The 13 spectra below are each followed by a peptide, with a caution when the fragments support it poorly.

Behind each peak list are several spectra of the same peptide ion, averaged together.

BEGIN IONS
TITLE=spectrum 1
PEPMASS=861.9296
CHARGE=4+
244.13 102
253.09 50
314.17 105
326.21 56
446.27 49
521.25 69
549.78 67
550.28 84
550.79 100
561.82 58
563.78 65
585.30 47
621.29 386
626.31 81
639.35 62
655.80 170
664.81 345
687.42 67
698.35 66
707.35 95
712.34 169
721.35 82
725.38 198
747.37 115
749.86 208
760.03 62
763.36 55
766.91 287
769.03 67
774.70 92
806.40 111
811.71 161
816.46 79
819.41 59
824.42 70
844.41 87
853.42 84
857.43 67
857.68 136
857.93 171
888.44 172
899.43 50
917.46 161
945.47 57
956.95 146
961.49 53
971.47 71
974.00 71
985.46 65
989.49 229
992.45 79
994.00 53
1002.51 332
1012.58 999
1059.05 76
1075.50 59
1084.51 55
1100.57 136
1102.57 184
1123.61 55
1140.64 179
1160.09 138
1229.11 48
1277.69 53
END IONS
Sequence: Q[Gln->pyro-Glu]RQVMVYTHDSIGLGEDGPTHQPVEQIASLR
P(correct): 99%
Could also be: none found
Chemical formula: C148H234N44O49S
Order not shown by the fragments: Q1-M5, G15-E16, P19-T20, P23-V24, Q26-I27, A28-R31
Matched peaks: int HD = 253.09, y4 = 446.27, y10-H2O(2+) = 561.82, b9(2+) = 563.78, b10(2+) = 621.29, b5 = 626.31, y11(2+) = 639.35, b11-H2O(2+) = 655.80, b11(2+) = 664.81, y6 = 687.42, b12-H2O(2+) = 712.34, b12(2+) = 721.35, b6 = 725.38, b13(2+) = 749.86, y14(2+) = 766.91, b21(3+) = 769.03, b14(2+) = 806.40, b22(3+) = 811.71, y7 = 816.46, y23(3+) = 819.41, y15(2+) = 824.42, parent-H2O(4+) = 857.43, parent-NH3(4+) = 857.68, parent-NH3(4+) isotope = 857.93, b7 = 888.44, b16(2+) = 899.43, y17(2+) = 917.46, b17(2+) = 956.95, a8 = 961.49, b8-H2O = 971.47, y18(2+) = 974.00, b18(2+) = 985.46, b8 = 989.49, y19-NH3(2+) = 994.00, y19(2+) = 1002.51, y9 = 1012.58, y20(2+) = 1059.05, b20-H2O(2+) = 1075.50, b20(2+) = 1084.51, y21(2+) = 1102.57, y10-NH3 = 1123.61, y10 = 1140.64, y22(2+) = 1160.09, y11 = 1277.69

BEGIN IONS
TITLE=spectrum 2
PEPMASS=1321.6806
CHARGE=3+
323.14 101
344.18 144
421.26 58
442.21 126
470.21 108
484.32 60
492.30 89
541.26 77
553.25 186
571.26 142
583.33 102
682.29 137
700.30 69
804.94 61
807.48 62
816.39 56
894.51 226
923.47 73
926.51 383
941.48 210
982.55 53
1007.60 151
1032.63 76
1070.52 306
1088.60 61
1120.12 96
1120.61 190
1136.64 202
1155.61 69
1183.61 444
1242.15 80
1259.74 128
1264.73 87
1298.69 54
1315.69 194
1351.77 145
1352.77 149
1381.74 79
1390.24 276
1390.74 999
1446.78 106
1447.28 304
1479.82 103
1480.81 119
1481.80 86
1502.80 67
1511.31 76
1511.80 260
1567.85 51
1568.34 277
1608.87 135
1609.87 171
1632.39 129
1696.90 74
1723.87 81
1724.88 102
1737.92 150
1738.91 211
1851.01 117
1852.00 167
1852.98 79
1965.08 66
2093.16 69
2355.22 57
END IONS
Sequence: Q[Gln->pyro-Glu]PNFTEKLELPSLQDFGALLEEQ[Deamidated]SKEISTTIAFVR
P(correct): 55%
Could also be: Q[Gln->pyro-Glu]PNFTEKLELPSLQ[Deamidated]DFGALLEEQSKEISTTIAFVR - 45%
Matched peaks (best match): b3 = 323.14, y3 = 421.26, a4 = 442.21, b4 = 470.21, int KLEL = 484.32, y4 = 492.30, int PSLQD = 541.26, b5-H2O = 553.25, b5 = 571.26, b6-H2O = 682.29, b6 = 700.30, b14(2+) = 804.94, y7 = 807.48, y8 = 894.51, b8-H2O = 923.47, y16(2+) = 926.51, b8 = 941.48, y9 = 1007.60, b9 = 1070.52, y20(2+) = 1120.61, y10 = 1136.64, a10 = 1155.61, b10 = 1183.61, b22(2+) = 1242.15, y11 = 1264.73, y23(2+) = 1298.69, parent-H2O(3+) = 1315.69, y12 = 1351.77, y12 isotope = 1352.77, y25-H2O(2+) = 1381.74, y25(2+) = 1390.74, y26(2+) = 1447.28, b13 = 1480.81, b13 isotope = 1481.80, y27-H2O(2+) = 1502.80, y27(2+) = 1511.80, y28(2+) = 1568.34, b14 = 1608.87, y14 = 1609.87, y29(2+) = 1632.39, y30(2+) = 1696.90, b15 = 1723.87, b15 isotope = 1724.88, y15 = 1738.91, y16 = 1852.00, y16 isotope = 1852.98, y17 = 1965.08, y19 = 2093.16, y21 = 2355.22

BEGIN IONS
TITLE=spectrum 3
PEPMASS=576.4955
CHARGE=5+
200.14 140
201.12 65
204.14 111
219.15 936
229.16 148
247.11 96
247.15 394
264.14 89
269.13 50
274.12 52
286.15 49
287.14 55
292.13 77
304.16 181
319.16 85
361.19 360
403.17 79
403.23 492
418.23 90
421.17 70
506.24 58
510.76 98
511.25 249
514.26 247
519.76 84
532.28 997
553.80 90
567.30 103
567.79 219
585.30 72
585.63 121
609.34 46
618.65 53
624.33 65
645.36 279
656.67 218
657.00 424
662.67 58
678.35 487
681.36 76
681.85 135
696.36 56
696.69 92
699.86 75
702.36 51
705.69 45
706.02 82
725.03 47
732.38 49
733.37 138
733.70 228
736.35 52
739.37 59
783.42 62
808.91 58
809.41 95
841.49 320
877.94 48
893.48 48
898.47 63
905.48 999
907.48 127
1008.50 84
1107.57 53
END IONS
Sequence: QYEPHRINIIDTPGHVDFTIEVER
P(correct): 90%
Could also be: none found
Chemical formula: C128H196N36O40
Order not shown by the fragments: Q1-Y2, P4-N8, I9-T12, P13-H15, F18-T19, E23-R24
Matched peaks: a2 = 264.14, b2-H2O = 274.12, y2-H2O = 286.15, y2-NH3 = 287.14, b2 = 292.13, y2 = 304.16, b3-H2O = 403.17, y3 = 403.23, b3 = 421.17, int PGHVD = 506.24, b8-H2O(2+) = 510.76, b8-NH3(2+) = 511.25, y4-H2O = 514.26, b8(2+) = 519.76, y4 = 532.28, b9-H2O(2+) = 567.30, b9-NH3(2+) = 567.79, y5 = 645.36, b17(3+) = 662.67, b11-H2O(2+) = 681.36, b11-NH3(2+) = 681.85, y12(2+) = 699.86, b12-NH3(2+) = 732.38, b14-H2O(2+) = 808.91, b14-NH3(2+) = 809.41, b15-NH3(2+) = 877.94, y7 = 893.48, y8 = 1008.50, y9 = 1107.57

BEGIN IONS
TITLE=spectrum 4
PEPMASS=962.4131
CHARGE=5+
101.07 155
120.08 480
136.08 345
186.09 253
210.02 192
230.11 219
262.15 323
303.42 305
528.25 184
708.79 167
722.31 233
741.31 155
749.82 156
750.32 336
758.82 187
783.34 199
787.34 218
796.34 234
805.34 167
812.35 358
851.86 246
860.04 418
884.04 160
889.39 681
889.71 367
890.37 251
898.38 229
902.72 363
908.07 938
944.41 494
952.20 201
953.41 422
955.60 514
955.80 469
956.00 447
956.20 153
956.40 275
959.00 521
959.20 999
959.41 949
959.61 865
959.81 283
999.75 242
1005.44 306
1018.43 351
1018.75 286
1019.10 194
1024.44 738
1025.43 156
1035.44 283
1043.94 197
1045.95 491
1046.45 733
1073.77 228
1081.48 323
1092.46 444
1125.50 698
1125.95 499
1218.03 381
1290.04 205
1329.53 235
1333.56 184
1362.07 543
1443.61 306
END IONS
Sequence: QTSGFGQHGSGSSQSTGFGQYGSGSGQSAGFGQHGSGSGQSSGFGQHESR
P(correct): 60%
Could also be: none found
Matched peaks: a1 = 101.07, imm F = 120.08, imm Y = 136.08, b2 = 230.11, y2 = 262.15, y4 = 528.25, b15-NH3(2+) = 708.79, y23(3+) = 750.32, b16-H2O(2+) = 758.82, b17-H2O(2+) = 787.34, b17(2+) = 796.34, y27(3+) = 860.04, b19-H2O(2+) = 889.39, b19(2+) = 898.38, y29(3+) = 908.07, b20-H2O(2+) = 953.41, parent-NH3(5+) = 959.00, parent-NH3(5+) isotope = 959.20, parent-NH3(5+) 2nd isotope = 959.41, parent-NH3(5+) 3rd isotope = 959.61, b21-NH3(2+) = 1035.44, b21(2+) = 1043.94, y21(2+) = 1045.95, y21(2+) isotope = 1046.45, y22(2+) = 1081.48, b14-NH3 = 1329.53

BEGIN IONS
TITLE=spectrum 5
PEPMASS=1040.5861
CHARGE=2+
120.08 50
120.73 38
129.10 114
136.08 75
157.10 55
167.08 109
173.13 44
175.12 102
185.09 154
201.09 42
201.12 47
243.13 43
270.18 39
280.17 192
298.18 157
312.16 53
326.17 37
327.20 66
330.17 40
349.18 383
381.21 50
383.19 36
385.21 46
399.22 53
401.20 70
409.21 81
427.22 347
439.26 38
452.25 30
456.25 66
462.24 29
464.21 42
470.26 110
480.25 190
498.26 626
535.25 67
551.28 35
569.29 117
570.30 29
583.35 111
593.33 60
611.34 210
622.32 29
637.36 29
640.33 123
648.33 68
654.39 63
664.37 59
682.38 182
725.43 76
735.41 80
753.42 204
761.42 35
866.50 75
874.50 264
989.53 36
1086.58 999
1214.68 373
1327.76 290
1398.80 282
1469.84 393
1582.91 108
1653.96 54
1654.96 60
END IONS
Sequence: PSLEAIAALKPDLIIADSSR
P(correct): 99%
Could also be: none found
Chemical formula: C92H158N24O30
Order not shown by the fragments: P1-S2
Matched peaks: a2 = 157.10, b2-H2O = 167.08, int SL-CO = 173.13, y1 = 175.12, b2 = 185.09, int EA = 201.09, int SL = 201.12, int LE = 243.13, a3 = 270.18, b3-H2O = 280.17, b3 = 298.18, int SLE-H2O = 312.16, int PDL = 326.17, int AIAA = 327.20, int SLE = 330.17, y3 = 349.18, int EAIA = 385.21, a4 = 399.22, int SLEA = 401.20, b4-H2O = 409.21, b4 = 427.22, int PDLI = 439.26, y4 = 464.21, a5 = 470.26, b5-H2O = 480.25, b5 = 498.26, y5 = 535.25, a6 = 583.35, b6-H2O = 593.33, b6 = 611.34, y6 = 648.33, a7 = 654.39, b7 = 682.38, a8 = 725.43, b8 = 753.42, y7 = 761.42, b9 = 866.50, y8 = 874.50, y9 = 989.53, y10 = 1086.58, y11 = 1214.68, y12 = 1327.76, y13 = 1398.80, y14 = 1469.84, y15 = 1582.91, y16 = 1653.96, y16 isotope = 1654.96

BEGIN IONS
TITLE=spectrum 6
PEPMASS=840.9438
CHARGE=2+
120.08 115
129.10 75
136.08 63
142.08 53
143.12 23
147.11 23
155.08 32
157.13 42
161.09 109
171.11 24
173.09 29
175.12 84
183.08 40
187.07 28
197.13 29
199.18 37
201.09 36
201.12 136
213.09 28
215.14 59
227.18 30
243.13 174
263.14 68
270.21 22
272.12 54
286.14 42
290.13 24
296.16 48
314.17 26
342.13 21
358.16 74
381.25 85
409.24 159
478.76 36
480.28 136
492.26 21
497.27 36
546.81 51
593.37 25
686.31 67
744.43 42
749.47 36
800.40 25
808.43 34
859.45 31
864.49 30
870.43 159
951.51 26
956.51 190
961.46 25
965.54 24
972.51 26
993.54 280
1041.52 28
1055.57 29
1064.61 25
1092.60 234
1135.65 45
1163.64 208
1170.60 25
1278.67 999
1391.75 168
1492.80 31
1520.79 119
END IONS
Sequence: Q[Gln->pyro-Glu]IALALRDEVADLEAA
P(correct): 99%
Could also be: none found
Chemical formula: C73H121N19O26
Order not shown by the fragments: Q1-A3
Matched peaks: int VA-CO = 143.12, y2 = 161.09, int VA = 171.11, int EA-CO = 173.09, int EA-H2O = 183.08, int AD = 187.07, a2 = 197.13, int EA = 201.09, int LE-CO = 215.14, int LE = 243.13, y3-H2O = 272.12, int VAD = 286.14, y3 = 290.13, b3 = 296.16, int LEA = 314.17, int DLE = 358.16, a4 = 381.25, b4 = 409.24, b5 = 480.28, b9(2+) = 497.27, b10(2+) = 546.81, b6 = 593.37, b7 = 749.47, b8 = 864.49, a9 = 965.54, b9 = 993.54, a10 = 1064.61, b10 = 1092.60, a11 = 1135.65, b11 = 1163.64, b12 = 1278.67, b13 = 1391.75, a14 = 1492.80, b14 = 1520.79

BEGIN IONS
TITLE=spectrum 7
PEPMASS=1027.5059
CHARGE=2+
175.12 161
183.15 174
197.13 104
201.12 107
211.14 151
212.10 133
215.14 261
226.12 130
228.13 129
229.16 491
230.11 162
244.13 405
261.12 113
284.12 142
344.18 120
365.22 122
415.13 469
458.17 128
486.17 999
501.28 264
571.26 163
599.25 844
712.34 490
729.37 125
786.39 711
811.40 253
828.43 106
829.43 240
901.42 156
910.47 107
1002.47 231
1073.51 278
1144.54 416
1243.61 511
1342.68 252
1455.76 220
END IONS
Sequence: Q[Gln->pyro-Glu]MDGAILVVAATDGPMPQTR
P(correct): 99%
Could also be: none found
Chemical formula: C87H144N24O29S2
Order not shown by the fragments: Q1-G4, P15-M16, P17-T19
Matched peaks: y1 = 175.12, int QT-H2O = 212.10, int PQ = 226.12, int QT = 230.11, int AAT = 244.13, b4 = 415.13, a5 = 458.17, b5 = 486.17, y4 = 501.28, a6 = 571.26, b6 = 599.25, b7 = 712.34, y6 = 729.37, y7 = 786.39, b8 = 811.40, y8 = 901.42, b9 = 910.47, y9 = 1002.47, y10 = 1073.51, y11 = 1144.54, y12 = 1243.61, y13 = 1342.68, y14 = 1455.76

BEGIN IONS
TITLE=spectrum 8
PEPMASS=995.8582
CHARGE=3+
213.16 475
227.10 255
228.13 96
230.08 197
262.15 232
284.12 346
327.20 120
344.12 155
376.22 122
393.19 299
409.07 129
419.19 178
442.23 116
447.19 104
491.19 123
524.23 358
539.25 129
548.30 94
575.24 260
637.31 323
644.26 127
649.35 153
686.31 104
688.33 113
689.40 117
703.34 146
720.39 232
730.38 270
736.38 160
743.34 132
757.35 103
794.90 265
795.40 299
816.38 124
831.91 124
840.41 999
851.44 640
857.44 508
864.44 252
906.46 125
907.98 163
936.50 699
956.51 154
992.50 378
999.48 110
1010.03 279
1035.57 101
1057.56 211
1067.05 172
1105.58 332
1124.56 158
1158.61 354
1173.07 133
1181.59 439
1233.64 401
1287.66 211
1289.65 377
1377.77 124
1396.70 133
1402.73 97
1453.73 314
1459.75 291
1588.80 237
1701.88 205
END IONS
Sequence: PLAKVIN[Deamidated]DN[Deamidated]FGIIEGLMTTVHATTATQK
P(correct): 99%
Could also be: none found
Chemical formula: C132H217N33O43S
Order not shown by the fragments: P1-N9, T24-A25, T26-K28
Matched peaks: int VI = 213.16, y3 = 376.22, y5 = 548.30, y6 = 649.35, y7 = 720.39, y14(2+) = 730.38, y15(2+) = 794.90, y15(2+) isotope = 795.40, y8-NH3 = 840.41, y16(2+) = 851.44, y8 = 857.44, y17(2+) = 907.98, y18(2+) = 936.50, y9 = 956.51, y19(2+) = 1010.03, y10 = 1057.56, y11 = 1158.61, y12 = 1289.65, y13 = 1402.73, y14 = 1459.75, y15 = 1588.80, y16 = 1701.88

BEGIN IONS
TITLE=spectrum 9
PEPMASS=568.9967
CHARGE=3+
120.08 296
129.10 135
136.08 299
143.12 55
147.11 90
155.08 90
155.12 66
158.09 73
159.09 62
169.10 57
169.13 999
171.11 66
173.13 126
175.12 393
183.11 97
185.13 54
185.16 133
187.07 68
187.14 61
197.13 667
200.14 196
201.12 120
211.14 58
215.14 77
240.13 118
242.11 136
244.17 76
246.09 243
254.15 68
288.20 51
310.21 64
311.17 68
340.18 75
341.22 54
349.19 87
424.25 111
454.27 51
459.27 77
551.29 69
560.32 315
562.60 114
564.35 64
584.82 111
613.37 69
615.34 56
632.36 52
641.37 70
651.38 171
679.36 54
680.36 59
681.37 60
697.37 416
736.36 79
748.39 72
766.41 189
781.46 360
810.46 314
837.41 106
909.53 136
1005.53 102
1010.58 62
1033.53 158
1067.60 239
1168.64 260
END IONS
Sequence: PVINLTGTVLHTNLGR
P(correct): 99%
Could also be: none found
Chemical formula: C75H129N23O22
Order not shown by the fragments: P1-V2, N13-G15
Matched peaks: int LG-CO = 143.12, y1-NH3 = 158.09, a2 = 169.13, int LG = 171.11, int TV-CO = 173.13, y1 = 175.12, int TV-H2O = 183.11, int LT-CO = 187.14, b2 = 197.13, int TV = 201.12, int LT = 215.14, b3 = 310.21, y6-H2O(2+) = 340.18, int INL = 341.22, y6(2+) = 349.19, b4 = 424.25, y4 = 459.27, y5 = 560.32, y11(2+) = 584.82, b12-NH3(2+) = 615.34, y12-H2O(2+) = 632.36, y12(2+) = 641.37, y6-H2O = 679.36, y6-NH3 = 680.36, y6 = 697.37, y7 = 810.46, y8 = 909.53, y9 = 1010.58, y10 = 1067.60, y11 = 1168.64

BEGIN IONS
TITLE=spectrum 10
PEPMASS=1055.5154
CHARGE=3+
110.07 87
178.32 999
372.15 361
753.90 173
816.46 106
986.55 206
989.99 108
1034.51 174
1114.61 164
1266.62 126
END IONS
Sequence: Q[Gln->pyro-Glu]IM[Oxidation]VYTHDSIGLGEDGPTHQAVEQLASLR
P(correct): 60%
Could also be: none found
Matched peaks: imm H = 110.07, b3 = 372.15, y14(2+) = 753.90, y7 = 816.46, y9 = 986.55, y10 = 1114.61

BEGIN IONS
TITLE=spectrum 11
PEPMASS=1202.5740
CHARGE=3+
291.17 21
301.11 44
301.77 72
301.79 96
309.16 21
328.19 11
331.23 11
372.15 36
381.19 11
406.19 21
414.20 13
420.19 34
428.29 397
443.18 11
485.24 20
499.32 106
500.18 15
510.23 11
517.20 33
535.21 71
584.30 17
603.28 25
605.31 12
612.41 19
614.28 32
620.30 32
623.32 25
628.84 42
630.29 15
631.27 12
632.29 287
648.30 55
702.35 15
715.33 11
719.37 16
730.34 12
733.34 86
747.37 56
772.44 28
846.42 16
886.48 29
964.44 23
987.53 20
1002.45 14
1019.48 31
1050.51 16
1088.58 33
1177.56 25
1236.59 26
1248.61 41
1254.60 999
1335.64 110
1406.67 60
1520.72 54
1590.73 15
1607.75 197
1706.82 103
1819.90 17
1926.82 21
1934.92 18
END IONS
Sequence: PM[Oxidation]FVKGAN[Deamidated]FDKYAGQDIVSNASC[Carbamidomethyl]TTNC[Carbamidomethyl]LAPLAK
P(correct): 99%
Could also be: none found
Chemical formula: C156H245N41O51S3
Order not shown by the fragments: P1-K11, Y12-Q15, L31-K33
Matched peaks: int GQD = 301.11, int DIV = 328.19, y3 = 331.23, int AGQD = 372.15, int GQDI = 414.20, int YAGQ = 420.19, y4 = 428.29, y5 = 499.32, y6 = 612.41, y7 = 772.44, y8 = 886.48, y9 = 987.53, y10 = 1088.58, y22(2+) = 1177.56, y11 = 1248.61, y12 = 1335.64, y13 = 1406.67, y14 = 1520.72, y15-NH3 = 1590.73, y15 = 1607.75, y16 = 1706.82, y17 = 1819.90, y18 = 1934.92

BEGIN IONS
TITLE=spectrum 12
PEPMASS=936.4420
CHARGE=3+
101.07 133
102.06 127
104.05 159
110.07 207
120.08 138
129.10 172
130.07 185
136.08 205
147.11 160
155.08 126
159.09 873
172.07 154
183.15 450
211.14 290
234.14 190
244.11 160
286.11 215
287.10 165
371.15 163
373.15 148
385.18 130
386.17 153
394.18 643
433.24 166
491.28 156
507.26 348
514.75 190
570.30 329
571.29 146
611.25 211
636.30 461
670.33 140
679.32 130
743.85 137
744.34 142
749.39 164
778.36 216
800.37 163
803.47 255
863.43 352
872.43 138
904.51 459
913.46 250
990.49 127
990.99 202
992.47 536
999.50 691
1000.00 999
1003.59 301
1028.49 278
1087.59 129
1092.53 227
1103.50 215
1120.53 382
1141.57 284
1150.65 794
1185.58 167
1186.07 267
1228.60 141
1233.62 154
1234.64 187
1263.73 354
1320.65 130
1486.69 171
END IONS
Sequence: PLFSSHMIDLSEESLQEN[Deamidated]IEIC[Carbamidomethyl]SK
P(correct): 85%
Could also be: PLFSSHMIDLSEESLQ[Deamidated]ENIEIC[Carbamidomethyl]SK - 15%
Chemical formula: C120H191N29O44S2
Order not shown by the fragments: P1-L2, F3-M7, S14-N18
Matched peaks (best match): imm Q = 101.07, imm E = 102.06, imm M = 104.05, imm H = 110.07, imm F = 120.08, y1-H2O = 129.10, y1 = 147.11, a2 = 183.15, b2 = 211.14, y2 = 234.14, y3 = 394.18, y4 = 507.26, b9(2+) = 514.75, b10(2+) = 571.29, y5 = 636.30, b12-H2O(2+) = 670.33, b12(2+) = 679.32, b13(2+) = 743.85, b13(2+) isotope = 744.34, y6 = 749.39, b14-H2O(2+) = 778.36, b7 = 800.37, b8 = 913.46, b9 = 1028.49, y9-H2O = 1103.50, b10 = 1141.57, b11 = 1228.60, b13 = 1486.69

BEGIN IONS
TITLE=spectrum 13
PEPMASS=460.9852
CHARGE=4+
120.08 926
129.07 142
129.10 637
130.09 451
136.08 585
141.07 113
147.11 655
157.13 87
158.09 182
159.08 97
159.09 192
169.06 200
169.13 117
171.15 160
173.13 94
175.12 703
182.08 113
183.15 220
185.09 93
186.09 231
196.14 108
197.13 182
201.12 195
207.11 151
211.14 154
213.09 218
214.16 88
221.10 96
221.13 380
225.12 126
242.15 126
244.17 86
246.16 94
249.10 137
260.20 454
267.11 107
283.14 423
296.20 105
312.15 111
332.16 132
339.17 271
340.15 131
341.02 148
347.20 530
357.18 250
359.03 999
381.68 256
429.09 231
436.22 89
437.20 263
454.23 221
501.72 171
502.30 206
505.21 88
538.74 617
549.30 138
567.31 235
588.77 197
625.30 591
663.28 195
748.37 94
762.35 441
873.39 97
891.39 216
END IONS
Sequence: QLDPLVVGQEHYDTAR
P(correct): 99%
Could also be: none found
Chemical formula: C80H125N23O27
Order not shown by the fragments: Q1-L2, G8-Q9, Y12-D13
Matched peaks: imm Y = 136.08, y1-NH3 = 158.09, y1 = 175.12, a2 = 214.16, b2-NH3 = 225.12, b2 = 242.15, y2 = 246.16, b3-H2O = 339.17, b3-NH3 = 340.15, y3 = 347.20, b3 = 357.18, y6(2+) = 381.68, b4-H2O = 436.22, b4-NH3 = 437.20, b4 = 454.23, y8-NH3(2+) = 501.72, y9(2+) = 538.74, b5-H2O = 549.30, b5 = 567.31, y5 = 625.30, y6 = 762.35, y7-H2O = 873.39, y7 = 891.39

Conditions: Species of origin: Escherichia coli. Fragmentation technique: HCD.